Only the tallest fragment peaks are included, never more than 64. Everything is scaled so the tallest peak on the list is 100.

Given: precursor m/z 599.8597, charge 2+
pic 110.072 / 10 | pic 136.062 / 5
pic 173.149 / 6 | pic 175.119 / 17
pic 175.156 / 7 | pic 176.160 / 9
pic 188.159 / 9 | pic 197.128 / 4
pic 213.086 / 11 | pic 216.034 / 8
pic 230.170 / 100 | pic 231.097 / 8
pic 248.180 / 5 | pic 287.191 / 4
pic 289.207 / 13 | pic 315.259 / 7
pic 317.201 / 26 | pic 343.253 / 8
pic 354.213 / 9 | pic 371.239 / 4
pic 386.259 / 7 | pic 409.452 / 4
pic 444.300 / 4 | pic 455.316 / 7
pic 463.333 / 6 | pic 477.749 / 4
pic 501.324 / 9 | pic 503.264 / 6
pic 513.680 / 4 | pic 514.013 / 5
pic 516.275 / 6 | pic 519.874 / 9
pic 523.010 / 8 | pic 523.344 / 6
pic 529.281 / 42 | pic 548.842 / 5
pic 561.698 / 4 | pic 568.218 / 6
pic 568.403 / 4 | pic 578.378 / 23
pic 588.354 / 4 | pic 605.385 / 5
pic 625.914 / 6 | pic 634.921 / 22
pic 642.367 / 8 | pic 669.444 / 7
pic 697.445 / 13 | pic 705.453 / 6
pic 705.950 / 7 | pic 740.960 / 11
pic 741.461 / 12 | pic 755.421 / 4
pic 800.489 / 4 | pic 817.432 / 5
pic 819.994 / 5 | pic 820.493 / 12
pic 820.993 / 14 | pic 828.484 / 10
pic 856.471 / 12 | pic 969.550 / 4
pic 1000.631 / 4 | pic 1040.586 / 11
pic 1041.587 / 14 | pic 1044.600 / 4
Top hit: (tmt)-LTGPVMPVR (confidence 0.75); else something else (confidence 0.25)
Precursor neutral mass: 1197.705 Da
Annotated peaks: y(1) (175.119), whole tag (230.170), a(1) (315.259), b(1) (343.253), y(3)-NH3 (354.213), y(3) (371.239), b(2) (444.300), b(3) (501.324), a(5) (669.444), b(5) (697.445), y(7) (755.421), a(6) (800.489), b(6) (828.484), y(8) (856.471)

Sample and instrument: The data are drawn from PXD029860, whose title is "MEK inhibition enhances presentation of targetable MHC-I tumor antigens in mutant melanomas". This one is from Homo sapiens. MHC-I peptide immunoprecipitation from melanoma cell lines treated with MEK inhibitors (binimetinib or trametinib), multiplexed quantitative LC-MS/MS on Orbitrap Q Exactive HF-X or Orbitrap Exploris 480. Sample details: strain: SK-MEL-2; material: melanoma cells. Protease used: trypsin. Spectra from Orbitrap Exploris 480, fragmentation method HCD.